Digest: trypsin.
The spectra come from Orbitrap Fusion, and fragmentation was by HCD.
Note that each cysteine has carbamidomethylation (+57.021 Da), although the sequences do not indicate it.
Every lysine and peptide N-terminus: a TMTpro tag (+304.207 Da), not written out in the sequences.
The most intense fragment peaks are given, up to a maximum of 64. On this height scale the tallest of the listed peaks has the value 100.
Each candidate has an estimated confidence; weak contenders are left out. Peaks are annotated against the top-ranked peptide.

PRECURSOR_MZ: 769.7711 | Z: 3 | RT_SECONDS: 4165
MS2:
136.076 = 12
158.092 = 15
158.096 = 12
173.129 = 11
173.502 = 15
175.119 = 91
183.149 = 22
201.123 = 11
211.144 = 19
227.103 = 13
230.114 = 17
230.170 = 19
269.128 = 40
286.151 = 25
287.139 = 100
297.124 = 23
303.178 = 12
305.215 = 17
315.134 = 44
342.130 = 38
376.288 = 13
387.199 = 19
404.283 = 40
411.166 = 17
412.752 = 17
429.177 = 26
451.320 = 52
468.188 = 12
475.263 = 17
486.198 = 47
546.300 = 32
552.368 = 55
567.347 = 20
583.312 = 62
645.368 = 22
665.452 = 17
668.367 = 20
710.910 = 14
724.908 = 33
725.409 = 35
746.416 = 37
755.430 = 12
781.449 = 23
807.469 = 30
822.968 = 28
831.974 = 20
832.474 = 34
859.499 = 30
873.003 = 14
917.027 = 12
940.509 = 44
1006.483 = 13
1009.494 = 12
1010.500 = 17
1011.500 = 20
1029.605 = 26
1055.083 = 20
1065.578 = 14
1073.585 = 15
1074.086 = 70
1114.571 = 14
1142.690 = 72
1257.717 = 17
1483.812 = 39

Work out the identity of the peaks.
y1 (175.119), y2 (303.178), y4 (475.263), y5 (546.300), y6 (645.368), y7 (746.416), y8 (859.499), y10 (1029.605), y11 (1142.690), y12 (1257.717), y14 (1483.812), b1 (404.283), b2 (567.347), b4++ (412.752), b7++ (583.312), b9++ (668.367), b10++ (724.908), b11++ (781.449), b12++ (831.974), b14++ (917.027), y1-NH3 (158.092), y2-NH3 (286.151), y3-NH3 (387.199), b4-NH3 (807.469), b12-H2O++ (822.968), a1 (376.288), internal-TV-CO (173.129), internal-TV (201.123), internal-PE (227.103), internal-TQ (230.114), internal-PED (342.130), immonium Y (136.076), cleaved tag (305.215), b10++ M+1 (725.409), b12++ M+1 (832.474)

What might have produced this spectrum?
VYTRPEDLGLLTVAATQR - 99%